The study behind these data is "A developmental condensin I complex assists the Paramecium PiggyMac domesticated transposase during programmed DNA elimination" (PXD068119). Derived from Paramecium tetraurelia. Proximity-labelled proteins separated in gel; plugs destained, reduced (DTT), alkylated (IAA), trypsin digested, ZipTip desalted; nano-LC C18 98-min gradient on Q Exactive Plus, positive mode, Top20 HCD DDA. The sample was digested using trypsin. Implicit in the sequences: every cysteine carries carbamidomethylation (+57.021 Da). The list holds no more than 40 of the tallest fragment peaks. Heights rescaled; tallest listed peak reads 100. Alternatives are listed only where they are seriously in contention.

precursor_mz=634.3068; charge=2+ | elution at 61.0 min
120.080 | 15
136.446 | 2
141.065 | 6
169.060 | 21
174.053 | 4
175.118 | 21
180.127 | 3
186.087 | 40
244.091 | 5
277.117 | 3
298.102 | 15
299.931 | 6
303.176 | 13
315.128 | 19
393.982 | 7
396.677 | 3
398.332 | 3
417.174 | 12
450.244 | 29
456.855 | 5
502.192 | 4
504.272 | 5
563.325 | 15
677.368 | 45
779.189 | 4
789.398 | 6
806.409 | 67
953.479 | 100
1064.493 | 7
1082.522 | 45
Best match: ANEFENLFQR
Estimated confidence: high, 99%
PTMs: none
Molecular formula: C56H82N16O18
Share of listed intensity explained: 86%
Bonds covered: 8 of 9
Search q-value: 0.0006
From protein: UBC core domain-containing protein (GSPATT00019212001, A0DPR3)
Residues: 49-58
Protein's organism: Paramecium tetraurelia
Order not fixed by the main ion series: A1-N2
Annotated peaks: y7 = 953.479, y6 = 806.409, y8 = 1082.522, y5 = 677.368, b2 = 186.087, y3 = 450.244, b2-NH3 = 169.060, y1 = 175.118, b3 = 315.128, y4 = 563.325, immonium F = 120.080, b3-NH3 = 298.102, y2 = 303.176, int NE = 244.091, int EF = 277.117